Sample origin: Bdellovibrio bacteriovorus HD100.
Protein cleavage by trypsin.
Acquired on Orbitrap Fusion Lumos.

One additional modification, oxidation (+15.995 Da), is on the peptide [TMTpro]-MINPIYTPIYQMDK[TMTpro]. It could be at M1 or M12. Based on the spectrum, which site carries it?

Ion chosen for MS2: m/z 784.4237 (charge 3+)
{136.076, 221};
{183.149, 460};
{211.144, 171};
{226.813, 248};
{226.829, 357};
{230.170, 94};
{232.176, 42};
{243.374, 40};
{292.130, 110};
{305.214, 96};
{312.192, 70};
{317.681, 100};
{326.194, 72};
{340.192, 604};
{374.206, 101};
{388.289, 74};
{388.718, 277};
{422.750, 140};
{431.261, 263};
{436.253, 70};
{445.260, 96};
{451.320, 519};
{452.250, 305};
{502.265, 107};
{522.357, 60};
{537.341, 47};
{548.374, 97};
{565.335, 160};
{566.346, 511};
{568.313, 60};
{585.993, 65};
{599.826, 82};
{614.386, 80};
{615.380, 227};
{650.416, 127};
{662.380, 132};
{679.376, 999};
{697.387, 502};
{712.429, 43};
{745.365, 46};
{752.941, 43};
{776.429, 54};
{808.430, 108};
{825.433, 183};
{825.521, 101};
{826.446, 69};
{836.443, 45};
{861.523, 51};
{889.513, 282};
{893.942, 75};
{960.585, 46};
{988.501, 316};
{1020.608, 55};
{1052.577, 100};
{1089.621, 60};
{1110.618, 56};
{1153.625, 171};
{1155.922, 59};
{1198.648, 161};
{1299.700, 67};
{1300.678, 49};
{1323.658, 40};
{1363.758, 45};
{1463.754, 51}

For b3 at 679.376, y3 at 697.387 and y5 at 988.501, M1 gives a match and placement on M12 gives none. Site = M1; peptide = [TMTpro]-M[Oxidation]INPIYTPIYQMDK[TMTpro].

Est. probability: 0.99
Ion assignments: 451.320 [y1]; 566.346 [y2]; 697.387 [y3]; 988.501 [y5]; 1198.648 [y7]; 599.826 [y7++]; 1299.700 [y8]; 452.250 [b1]; 565.335 [b2]; 679.376 [b3]; 776.429 [b4]; 889.513 [b5]; 1052.577 [b6]; 1153.625 [b7]; 1363.758 [b9]; 340.192 [y3-H2O++]; 615.380 [b3-CH4SO]; 712.429 [b4-CH4SO]; 825.521 [b5-CH4SO]; 1089.621 [b7-CH4SO]; 537.341 [a2]; 861.523 [a5]; 183.149 [int(PI-CO)]; 211.144 [int(PI)]; 292.130 [int(YQ)]; 312.192 [int(TPI)]; 374.206 [int(PIY)]; 502.265 [int(PIYQ)]; 136.076 [Y immonium]; 305.214 [intact tag]